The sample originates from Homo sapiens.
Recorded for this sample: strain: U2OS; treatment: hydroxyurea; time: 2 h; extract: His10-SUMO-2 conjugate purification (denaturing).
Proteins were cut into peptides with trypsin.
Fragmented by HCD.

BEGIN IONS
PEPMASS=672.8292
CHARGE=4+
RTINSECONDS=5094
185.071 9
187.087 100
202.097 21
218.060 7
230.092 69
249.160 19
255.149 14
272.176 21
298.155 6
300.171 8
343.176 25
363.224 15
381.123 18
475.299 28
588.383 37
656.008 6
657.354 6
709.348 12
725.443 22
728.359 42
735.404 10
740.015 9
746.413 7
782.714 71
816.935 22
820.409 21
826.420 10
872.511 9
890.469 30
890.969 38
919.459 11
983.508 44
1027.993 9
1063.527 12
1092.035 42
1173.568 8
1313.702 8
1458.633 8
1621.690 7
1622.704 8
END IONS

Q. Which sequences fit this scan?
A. [+43.0058]-WLYGC[+57.0215]WFYRPNETFHLATRK, probability 0.99

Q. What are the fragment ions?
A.
202.10 → a1
218.06 → internal GC[+57.0215]
230.09 → b1
343.18 → b2
363.22 → y6(2+)
381.12 → internal YGC[+57.0215]
475.30 → y4
588.38 → y5
656.01 → y15(3+)
657.35 → y11(2+)
709.35 → y16(3+)
725.44 → y6
728.36 → y17(3+)
735.40 → y12(2+)
782.71 → y18(3+)
816.94 → y13(2+)
820.41 → y19(3+)
872.51 → y7
890.47 → y14(2+)
890.97 → y14(2+) iso1
983.51 → y15(2+)
1063.53 → y16(2+)
1092.04 → y17(2+)
1173.57 → y18(2+)
1313.70 → y11

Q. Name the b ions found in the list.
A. b1 and b2.

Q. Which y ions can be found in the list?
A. y4, y5, y6, y7, y11, y12, y13, y14, y15, y16, y17, y18 and y19.